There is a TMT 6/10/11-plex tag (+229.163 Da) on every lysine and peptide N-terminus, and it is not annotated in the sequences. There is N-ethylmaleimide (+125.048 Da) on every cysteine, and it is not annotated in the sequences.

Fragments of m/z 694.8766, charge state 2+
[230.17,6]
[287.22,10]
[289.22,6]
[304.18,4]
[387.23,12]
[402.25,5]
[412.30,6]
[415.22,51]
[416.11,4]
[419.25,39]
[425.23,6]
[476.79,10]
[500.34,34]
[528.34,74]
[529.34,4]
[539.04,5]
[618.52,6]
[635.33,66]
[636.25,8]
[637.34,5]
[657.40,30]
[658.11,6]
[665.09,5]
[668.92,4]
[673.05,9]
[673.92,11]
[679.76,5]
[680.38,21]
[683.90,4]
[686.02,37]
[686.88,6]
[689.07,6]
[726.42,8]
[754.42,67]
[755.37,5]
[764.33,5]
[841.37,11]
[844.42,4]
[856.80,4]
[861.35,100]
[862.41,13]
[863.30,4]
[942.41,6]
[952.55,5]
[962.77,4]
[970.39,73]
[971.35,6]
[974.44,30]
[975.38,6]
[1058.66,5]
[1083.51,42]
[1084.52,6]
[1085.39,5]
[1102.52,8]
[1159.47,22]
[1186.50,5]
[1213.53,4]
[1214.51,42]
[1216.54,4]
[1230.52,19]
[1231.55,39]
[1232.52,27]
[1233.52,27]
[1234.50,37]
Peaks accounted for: {"861.35": "y7", "528.34": "b3", "970.39": "b7", "754.42": "b5", "635.33": "y5", "415.22": "b2", "1083.51": "b8", "1214.51": "b9", "419.25": "y3", "686.02": "prec-H2O++", "500.34": "a3", "974.44": "y8", "862.41": "y7 isotope", "387.23": "a2", "841.37": "b6", "287.22": "b1", "726.42": "a5", "636.25": "y5 isotope", "1102.52": "y9", "975.38": "y8 isotope", "971.35": "b7 isotope", "952.55": "b7-H2O", "402.25": "y3-NH3", "755.37": "b5 isotope", "764.33": "y6", "529.34": "b3 isotope", "416.11": "b2 isotope", "844.42": "y7-NH3"}
Possible identities:
  GQLPESELMR | confident, 99%
Modified residues: only the fixed ones | Share of listed intensity explained: 67% | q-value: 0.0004 | Protein match: Protrudin (Zfyve27, Q3TXX3) | Location: 115-124 | Taxon: Mus musculus | Precursor neutral mass: 1387.739 Da

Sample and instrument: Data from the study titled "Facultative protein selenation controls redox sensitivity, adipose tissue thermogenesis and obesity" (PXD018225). organism=Mus musculus. The digesting enzyme was trypsin. Spectra were acquired by CID fragmentation; the instrument was LTQ Orbitrap Velos. Low-resolution MS/MS; allow 0.5 m/z on fragment masses.